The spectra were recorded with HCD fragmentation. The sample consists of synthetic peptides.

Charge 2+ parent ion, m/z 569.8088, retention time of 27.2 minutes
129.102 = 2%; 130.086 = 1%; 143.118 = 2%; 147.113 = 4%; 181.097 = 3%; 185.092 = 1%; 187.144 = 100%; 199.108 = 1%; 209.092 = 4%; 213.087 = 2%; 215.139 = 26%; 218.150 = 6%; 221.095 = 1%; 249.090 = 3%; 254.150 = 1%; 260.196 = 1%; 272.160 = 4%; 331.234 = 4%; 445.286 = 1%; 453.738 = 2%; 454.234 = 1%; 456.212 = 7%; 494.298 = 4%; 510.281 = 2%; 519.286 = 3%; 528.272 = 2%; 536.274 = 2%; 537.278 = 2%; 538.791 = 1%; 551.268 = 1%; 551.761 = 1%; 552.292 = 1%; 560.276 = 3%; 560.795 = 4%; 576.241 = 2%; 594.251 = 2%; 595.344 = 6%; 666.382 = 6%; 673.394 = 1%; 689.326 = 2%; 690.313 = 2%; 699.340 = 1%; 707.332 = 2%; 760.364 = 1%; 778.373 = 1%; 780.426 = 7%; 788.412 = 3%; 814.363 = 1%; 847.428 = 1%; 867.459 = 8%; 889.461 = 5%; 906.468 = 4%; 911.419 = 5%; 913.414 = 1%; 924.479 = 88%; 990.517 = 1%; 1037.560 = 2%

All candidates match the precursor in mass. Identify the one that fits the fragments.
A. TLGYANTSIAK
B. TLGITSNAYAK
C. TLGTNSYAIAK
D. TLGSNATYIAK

The answer is D, TLGSNATYIAK. How many b and y ions match? 9 for A, 8 for B, 9 for C and 13 for D.

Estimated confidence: confident
Ion assignments: 147.113 y1, 218.150 y2, 331.234 y3, 494.298 y4, 595.344 y5, 666.382 y6, 780.426 y7, 867.459 y8, 924.479 y9, 1037.560 y10, 519.286 y10(2+), 215.139 b2, 272.160 b3, 129.102 y1-18, 130.086 y1-17, 906.468 y9-18, 453.738 y9-18(2+), 454.234 y9-17(2+), 510.281 y10-18(2+), 254.150 b3-18, 456.212 b5-17, 187.144 a2